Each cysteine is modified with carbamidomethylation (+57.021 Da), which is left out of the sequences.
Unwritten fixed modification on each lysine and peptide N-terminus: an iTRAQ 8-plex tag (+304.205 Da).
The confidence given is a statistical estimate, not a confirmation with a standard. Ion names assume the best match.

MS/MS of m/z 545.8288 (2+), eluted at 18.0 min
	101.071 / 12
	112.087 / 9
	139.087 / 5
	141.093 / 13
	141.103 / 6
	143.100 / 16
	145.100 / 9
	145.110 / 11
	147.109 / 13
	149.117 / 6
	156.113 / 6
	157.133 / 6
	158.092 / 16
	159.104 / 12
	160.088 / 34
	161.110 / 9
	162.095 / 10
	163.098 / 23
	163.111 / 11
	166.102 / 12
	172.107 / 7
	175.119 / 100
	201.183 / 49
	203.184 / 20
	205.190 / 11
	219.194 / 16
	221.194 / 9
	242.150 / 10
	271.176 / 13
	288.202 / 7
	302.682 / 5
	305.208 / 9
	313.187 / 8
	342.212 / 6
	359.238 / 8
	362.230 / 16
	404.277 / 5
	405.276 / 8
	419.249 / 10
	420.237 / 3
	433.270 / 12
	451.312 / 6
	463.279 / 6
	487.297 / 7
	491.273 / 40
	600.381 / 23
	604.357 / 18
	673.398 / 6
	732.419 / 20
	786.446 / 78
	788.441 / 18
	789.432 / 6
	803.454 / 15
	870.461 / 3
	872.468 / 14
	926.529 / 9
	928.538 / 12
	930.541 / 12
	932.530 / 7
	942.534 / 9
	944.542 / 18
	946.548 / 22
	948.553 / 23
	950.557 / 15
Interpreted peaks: 175.119 -> y1, 288.202 -> y2, 359.238 -> y3, 487.297 -> y4, 600.381 -> y5, 362.230 -> b1, 491.273 -> b2, 604.357 -> b3, 732.419 -> b4, 803.454 -> b5, 158.092 -> y1-NH3, 271.176 -> y2-NH3, 342.212 -> y3-NH3, 463.279 -> a2, 313.187 -> internal IQA, 101.071 -> Q immonium, 112.087 -> R-NH3 immonium
Possible peptides:
1) GEIQAIR	99%
Modified residues: only the fixed ones | Elemental formula: C40[13C]7H83N14[15N]O14 | Monoisotopic mass: 1089.6449 Da | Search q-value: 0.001 | Observed mass: 1089.643 Da | Order not shown by the fragments: none

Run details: organism=Microcystis aeruginosa. Cells ground in liquid nitrogen, TCA/acetone precipitation, SDT lysis, FASP trypsin digestion, 8-plex iTRAQ labelling, pooled, SCX fractionation into 15 fractions, C18 nanoLC-MS/MS (60 min) on Q Exactive, positive mode, top-10 HCD. The sample: strain: FACHB-905; material: cells; medium: BG-11 with varied phosphorus; time: 7 days; mixed conditions: phosphorus 5.4 mg/L (2 replicates), 0.054 mg/L (3 replicates), 0 mg/L (3 replicates); fraction: SCX fraction 6. The enzyme used for digestion was trypsin. Spectra were acquired by HCD fragmentation; the instrument was Q Exactive HF.